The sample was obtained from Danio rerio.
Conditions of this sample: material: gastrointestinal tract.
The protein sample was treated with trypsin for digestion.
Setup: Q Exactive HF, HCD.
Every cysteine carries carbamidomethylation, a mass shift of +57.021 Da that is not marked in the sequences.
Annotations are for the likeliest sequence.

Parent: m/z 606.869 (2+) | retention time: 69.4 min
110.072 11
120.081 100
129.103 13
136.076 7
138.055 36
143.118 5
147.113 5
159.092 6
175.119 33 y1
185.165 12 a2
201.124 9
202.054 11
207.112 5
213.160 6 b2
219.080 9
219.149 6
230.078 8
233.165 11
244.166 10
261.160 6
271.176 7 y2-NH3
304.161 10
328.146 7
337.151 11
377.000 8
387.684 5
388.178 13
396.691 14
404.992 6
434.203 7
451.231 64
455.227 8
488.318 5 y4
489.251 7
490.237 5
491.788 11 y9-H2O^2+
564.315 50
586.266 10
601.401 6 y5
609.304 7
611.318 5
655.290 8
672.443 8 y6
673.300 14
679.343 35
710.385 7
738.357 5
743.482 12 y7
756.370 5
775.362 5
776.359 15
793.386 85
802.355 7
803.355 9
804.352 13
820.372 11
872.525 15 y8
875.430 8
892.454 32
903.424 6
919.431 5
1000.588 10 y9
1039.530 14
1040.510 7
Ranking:
1. VLQEAALSLLR | 90%
PTMs: none; Monoisotopic mass: 1211.7238 Da; Explained intensity: 14%; Measured neutral mass: 1211.723 Da; Residues the ladder does not order: V1-L2, S8-L10